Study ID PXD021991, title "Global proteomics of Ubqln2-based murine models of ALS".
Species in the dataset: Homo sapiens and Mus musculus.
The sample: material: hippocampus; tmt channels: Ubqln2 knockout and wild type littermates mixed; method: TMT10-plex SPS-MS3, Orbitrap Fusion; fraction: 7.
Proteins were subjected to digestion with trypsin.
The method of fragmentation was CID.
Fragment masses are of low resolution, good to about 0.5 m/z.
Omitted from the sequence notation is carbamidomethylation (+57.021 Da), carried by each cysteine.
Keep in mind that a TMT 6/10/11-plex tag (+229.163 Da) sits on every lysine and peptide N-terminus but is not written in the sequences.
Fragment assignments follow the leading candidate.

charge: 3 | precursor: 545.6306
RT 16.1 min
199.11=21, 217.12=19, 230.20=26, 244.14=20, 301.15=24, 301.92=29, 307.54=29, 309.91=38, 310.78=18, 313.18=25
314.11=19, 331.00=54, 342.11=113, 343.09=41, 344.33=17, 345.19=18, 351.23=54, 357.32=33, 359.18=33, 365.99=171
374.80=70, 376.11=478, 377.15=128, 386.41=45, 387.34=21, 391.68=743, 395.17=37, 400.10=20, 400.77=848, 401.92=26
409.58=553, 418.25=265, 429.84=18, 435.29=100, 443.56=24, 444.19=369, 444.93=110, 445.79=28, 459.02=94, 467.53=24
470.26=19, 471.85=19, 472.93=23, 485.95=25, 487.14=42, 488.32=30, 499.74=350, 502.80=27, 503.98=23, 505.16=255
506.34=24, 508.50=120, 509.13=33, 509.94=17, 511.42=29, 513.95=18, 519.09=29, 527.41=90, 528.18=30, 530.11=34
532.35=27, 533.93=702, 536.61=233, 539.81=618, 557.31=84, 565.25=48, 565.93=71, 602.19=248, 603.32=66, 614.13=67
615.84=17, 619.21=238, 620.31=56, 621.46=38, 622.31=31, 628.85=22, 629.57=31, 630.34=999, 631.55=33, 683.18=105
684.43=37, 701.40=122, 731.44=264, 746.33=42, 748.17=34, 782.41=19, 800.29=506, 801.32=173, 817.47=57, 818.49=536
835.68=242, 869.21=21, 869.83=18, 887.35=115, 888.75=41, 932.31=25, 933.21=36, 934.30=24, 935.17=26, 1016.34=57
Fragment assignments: 376.11 is y1 +K, 505.16 is y2 +E, 619.21 is y3 +N, 418.25 is y5 2+ +SE, 614.13 is b3 +QQQ, 800.29 is b5 +SV, 400.77 is b5 2+, 887.35 is b6 +S, 444.19 is b6 2+, 1016.34 is b7 +E, 508.50 is b7 2+, 630.34 is b9 2+ +NE, 487.14 is y2-H2O, 602.19 is y3-NH3, 683.18 is b4-H2O, 391.68 is b5-H2O 2+, 435.29 is b6-H2O 2+, 499.74 is b7-H2O 2+, 539.81 is precursor-H2O 3+, 377.15 is y1 13C, 506.34 is y2 13C, 603.32 is y3-NH3 13C, 620.31 is y3 13C, 801.32 is b5 13C
Proposed peptides:
* QQQSVSENEK - 0.99
Elemental formula: C62[13C]8H117N17[15N]2O25
Calculated monoisotopic mass: 1633.8677 Da
Mass error: +1.4 ppm
Intensity explained: 57%
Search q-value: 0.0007
Organism: Mus musculus
Precursor neutral mass: 1633.870 Da